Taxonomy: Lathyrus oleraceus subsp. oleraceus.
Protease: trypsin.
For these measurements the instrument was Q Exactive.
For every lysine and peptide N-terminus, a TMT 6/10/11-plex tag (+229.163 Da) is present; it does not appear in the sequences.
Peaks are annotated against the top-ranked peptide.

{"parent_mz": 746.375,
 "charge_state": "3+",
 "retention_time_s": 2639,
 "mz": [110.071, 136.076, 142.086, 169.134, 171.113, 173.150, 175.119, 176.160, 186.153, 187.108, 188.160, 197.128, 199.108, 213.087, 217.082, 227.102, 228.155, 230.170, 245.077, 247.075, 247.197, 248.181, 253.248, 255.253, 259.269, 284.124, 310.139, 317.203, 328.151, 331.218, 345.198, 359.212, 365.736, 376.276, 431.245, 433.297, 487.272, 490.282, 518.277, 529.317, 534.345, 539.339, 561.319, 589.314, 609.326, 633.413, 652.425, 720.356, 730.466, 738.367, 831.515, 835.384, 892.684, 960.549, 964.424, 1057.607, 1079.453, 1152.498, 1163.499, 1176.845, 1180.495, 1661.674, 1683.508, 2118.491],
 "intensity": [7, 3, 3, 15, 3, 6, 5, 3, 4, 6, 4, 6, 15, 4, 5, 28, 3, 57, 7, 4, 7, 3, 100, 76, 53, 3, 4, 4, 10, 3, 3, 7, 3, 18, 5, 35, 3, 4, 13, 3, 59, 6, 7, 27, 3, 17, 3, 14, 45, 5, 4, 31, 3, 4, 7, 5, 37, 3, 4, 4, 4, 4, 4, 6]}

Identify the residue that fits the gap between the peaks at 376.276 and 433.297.
The step is 57.021; glycine (G) has residue mass 57.021 and matches it.

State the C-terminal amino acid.
K, that is, lysine.

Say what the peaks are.
376.28 is y(1) | 433.30 is y(2) | 534.35 is y(3) | 633.41 is y(4) | 730.47 is y(5) | 365.74 is y(5)^2 | 831.52 is y(6) | 960.55 is y(7) | 1057.61 is y(8) | 317.20 is b(1) | 431.25 is b(2) | 518.28 is b(3) | 589.31 is b(4) | 720.36 is b(5) | 835.38 is b(6) | 964.42 is b(7) | 1079.45 is b(8) | 1180.50 is b(9) | 490.28 is a(3) | 561.32 is a(4) | 1152.50 is a(9) | 310.14 is TPE-H2O internal | 328.15 is TPE internal | 230.17 is cleaved tag

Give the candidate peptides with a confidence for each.
1) SNSAMDEDTPETPVTGK - secure